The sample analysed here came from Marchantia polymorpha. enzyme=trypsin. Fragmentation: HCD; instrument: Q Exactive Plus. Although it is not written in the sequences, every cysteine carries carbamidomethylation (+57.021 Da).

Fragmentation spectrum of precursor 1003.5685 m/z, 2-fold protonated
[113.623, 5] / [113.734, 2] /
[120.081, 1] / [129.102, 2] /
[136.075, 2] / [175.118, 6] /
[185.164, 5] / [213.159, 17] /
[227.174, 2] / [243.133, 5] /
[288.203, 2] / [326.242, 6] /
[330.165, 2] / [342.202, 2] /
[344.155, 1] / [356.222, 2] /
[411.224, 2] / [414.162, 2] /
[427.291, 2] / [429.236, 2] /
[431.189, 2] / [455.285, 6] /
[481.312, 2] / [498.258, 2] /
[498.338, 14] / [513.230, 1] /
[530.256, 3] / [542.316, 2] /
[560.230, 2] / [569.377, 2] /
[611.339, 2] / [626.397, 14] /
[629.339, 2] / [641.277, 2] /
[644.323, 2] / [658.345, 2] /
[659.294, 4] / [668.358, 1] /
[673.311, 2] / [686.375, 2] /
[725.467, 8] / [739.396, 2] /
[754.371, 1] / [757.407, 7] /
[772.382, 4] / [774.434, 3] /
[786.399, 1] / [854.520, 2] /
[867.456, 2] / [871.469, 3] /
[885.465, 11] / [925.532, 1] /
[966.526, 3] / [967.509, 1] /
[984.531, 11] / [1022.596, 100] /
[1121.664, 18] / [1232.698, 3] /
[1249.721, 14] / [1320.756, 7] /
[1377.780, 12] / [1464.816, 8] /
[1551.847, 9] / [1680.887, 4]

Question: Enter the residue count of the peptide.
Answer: 20 residues in total.

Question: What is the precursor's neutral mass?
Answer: Evaluating 2 × (m/z − 1.00728) gives 2005.122 Da.

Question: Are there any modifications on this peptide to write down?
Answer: None.

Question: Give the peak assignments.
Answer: 175.118 [y1 +R]; 288.203 [y2 +L]; 498.338 [y4 +PL]; 569.377 [y5 +A]; 626.397 [y6 +G]; 725.467 [y7 +V]; 1022.596 [y10 +PAE]; 1121.664 [y11 +V]; 1249.721 [y12 +Q]; 1320.756 [y13 +A]; 1377.780 [y14 +G]; 1464.816 [y15 +S]; 1551.847 [y16 +S]; 1680.887 [y17 +E]; 213.159 [b2 +VL]; 326.242 [b3 +I]; 455.285 [b4 +E]; 542.316 [b5 +S]; 686.375 [b7 +SG]; 757.407 [b8 +A]; 885.465 [b9 +Q]; 984.531 [b10 +V]; 481.312 [y4-17]; 1232.698 [y12-17]; 611.339 [b6-18]; 668.358 [b7-18]; 739.396 [b8-18]; 867.456 [b9-18]; 966.526 [b10-18]; 967.509 [b10-17]; 185.164 [a2]; 427.291 [a4]; 227.174 [int. LI]; 243.133 [int. IE]; 330.165 [int. IES]; 344.155 [int. SGAQ]

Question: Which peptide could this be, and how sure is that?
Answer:
- VLIESSGAQVPAEVGAPLLR | 99%